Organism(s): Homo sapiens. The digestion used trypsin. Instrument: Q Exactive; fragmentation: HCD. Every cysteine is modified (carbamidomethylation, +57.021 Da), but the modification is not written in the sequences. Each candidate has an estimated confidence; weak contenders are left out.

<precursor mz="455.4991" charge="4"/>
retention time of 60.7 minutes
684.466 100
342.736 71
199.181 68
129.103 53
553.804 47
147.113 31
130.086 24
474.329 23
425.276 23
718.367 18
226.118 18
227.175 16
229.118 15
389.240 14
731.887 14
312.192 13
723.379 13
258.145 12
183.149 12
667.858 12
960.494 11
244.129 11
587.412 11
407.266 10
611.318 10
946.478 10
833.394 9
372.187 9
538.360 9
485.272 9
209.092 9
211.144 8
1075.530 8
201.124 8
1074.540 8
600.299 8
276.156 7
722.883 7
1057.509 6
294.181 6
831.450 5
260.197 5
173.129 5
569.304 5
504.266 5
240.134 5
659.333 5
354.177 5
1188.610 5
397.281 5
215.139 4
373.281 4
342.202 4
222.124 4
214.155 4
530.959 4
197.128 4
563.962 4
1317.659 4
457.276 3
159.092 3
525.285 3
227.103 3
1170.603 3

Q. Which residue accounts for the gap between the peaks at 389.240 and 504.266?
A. The gap is 115.026, which matches aspartate (D), residue mass 115.027.

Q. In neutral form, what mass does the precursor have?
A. 1817.967 Da, from (m/z − 1.00728) × 4.

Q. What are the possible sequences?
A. IDKQIDFRLWDLEK [99%]

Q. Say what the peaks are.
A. 147.113 y1 | 276.156 y2 | 389.240 y3 | 504.266 y4 | 553.804 y8++ | 611.318 y9++ | 667.858 y10++ | 731.887 y11++ | 530.959 y12+++ | 569.304 y13+++ | 229.118 b2 | 485.272 b4 | 129.103 y1-H2O | 130.086 y1-NH3 | 258.145 y2-H2O | 722.883 y11-H2O++ | 723.379 y11-NH3++ | 201.124 a2 | 457.276 a4 | 372.187 internal DKQ | 159.092 imm W

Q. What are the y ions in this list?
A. y1, y2, y3, y4, y8, y9, y10, y11, y12 and y13.

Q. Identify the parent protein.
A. Desmoplakin (DSP, P15924), residues 870 to 883.

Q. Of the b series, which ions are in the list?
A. b2 and b4.

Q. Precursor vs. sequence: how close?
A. Using the theoretical m/z of 455.4992, one obtains an error of -0.2 ppm.